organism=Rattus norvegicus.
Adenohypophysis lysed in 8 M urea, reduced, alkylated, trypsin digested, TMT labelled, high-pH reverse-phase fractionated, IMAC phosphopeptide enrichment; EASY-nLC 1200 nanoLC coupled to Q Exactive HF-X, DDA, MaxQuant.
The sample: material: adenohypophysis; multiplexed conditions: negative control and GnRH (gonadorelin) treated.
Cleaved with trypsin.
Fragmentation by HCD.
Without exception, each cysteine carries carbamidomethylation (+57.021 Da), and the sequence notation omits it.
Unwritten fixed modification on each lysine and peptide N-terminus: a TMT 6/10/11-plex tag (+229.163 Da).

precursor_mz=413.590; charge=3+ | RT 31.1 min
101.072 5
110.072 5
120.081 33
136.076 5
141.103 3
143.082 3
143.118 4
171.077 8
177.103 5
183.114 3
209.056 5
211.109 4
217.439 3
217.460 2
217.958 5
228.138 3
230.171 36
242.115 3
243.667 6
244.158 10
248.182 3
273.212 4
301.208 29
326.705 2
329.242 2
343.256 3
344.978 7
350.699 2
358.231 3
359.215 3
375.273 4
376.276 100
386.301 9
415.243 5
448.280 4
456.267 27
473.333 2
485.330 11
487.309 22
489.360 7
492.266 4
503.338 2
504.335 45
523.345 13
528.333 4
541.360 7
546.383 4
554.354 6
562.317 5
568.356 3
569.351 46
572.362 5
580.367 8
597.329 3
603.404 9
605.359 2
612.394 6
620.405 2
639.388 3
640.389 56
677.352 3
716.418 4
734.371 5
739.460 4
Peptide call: ALASSGFK (confidence 99%)
PTMs: only the fixed ones
Elemental formula: C51[13C]8H97N11[15N]2O15
Bond coverage: 6 of 7
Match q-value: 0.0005
Source protein: Interferon regulatory factor 2 binding protein 1 (Irf2bp1, D4AAZ8)
Position in protein: 307-314
Organism: Rattus norvegicus
Explained peaks:
120.081	immonium F
230.171	intact tag
273.212	a1
301.208	b1
376.276	y1
386.301	a2
485.330	b3
523.345	y2
554.354	b4-18
572.362	b4
580.367	y3
716.418	b6